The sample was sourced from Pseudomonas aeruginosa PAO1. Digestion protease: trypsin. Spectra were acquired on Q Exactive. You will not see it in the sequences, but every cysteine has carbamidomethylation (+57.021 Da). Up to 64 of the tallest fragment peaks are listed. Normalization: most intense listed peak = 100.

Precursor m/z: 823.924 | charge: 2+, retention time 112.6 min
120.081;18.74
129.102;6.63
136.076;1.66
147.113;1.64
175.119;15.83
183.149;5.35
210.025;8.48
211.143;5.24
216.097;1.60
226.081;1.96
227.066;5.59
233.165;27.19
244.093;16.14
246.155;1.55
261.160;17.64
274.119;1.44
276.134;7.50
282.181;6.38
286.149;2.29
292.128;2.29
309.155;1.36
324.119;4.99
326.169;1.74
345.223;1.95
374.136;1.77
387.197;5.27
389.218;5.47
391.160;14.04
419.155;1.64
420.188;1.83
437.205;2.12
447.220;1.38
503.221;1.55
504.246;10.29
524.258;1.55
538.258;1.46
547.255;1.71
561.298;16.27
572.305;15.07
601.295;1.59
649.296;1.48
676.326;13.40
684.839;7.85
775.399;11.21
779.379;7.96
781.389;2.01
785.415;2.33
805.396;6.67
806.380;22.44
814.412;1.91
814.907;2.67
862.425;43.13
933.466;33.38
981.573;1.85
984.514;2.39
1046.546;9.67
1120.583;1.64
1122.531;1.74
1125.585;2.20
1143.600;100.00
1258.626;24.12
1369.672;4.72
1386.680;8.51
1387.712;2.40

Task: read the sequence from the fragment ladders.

A precursor at m/z 823.924 with charge 2+ means a neutral mass of 1645.833 Da.

For the y series, read from the C-terminus and start from water plus a proton (19.018):
y1 175.119: +156.101 = R
y2 246.155: +71.036 = A
y3 345.223: +99.068 = V
y5 561.298: +216.075 = tentatively D + T, or E + S, order unknown
y6 676.326: +115.028 = D
y7 775.399: +99.073 = V
y8 862.425: +87.026 = S
y9 933.466: +71.041 = A
y10 1046.546: +113.080 = L/I
y11 1143.600: +97.054 = P
y12 1258.626: +115.026 = D
y13 1386.680: +128.054 = Q
From the last y ion to the whole peptide (MH+): 260.16 = tentatively F + L/I, order unknown

The b-ion series, read from the N-terminus, with a start of 1.007 (one proton):
b2 261.160: +260.153 = tentatively F + L/I, order unknown
b3 389.218: +128.058 = Q
b4 504.246: +115.028 = D
b5 601.295: +97.049 = P
b7 785.415: +184.120 = tentatively A + L/I, order unknown

Together the steps give <gap 260.153>QDPLASVD<gap 216.075>VAR, with each open stretch written as its mass. L is written for L/I.

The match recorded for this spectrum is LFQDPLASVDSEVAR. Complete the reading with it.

Gap 260.153 -> LF (260.152)
Gap 216.075 -> SE (216.075)
Whole peptide: calculated 1645.831 Da, measured 1645.833.

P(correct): 0.99
Assignments: 120.081 -> Imm-F; 175.119 -> y1; 183.149 -> internal PL-CO; 211.143 -> internal PL; 216.097 -> internal QD-CO; 233.165 -> a2; 244.093 -> internal QD; 246.155 -> y2; 261.160 -> b2; 276.134 -> internal FQ; 282.181 -> internal PLA; 326.169 -> internal DPL; 345.223 -> y3; 389.218 -> b3; 391.160 -> internal FQD; 504.246 -> b4; 561.298 -> y5; 572.305 -> y11++; 601.295 -> b5; 676.326 -> y6; 684.839 -> y13-H2O++; 775.399 -> y7; 785.415 -> b7; 814.907 -> prec-H2O++; 862.425 -> y8; 933.466 -> y9; 1046.546 -> y10; 1125.585 -> y11-H2O; 1143.600 -> y11; 1258.626 -> y12; 1369.672 -> y13-NH3; 1386.680 -> y13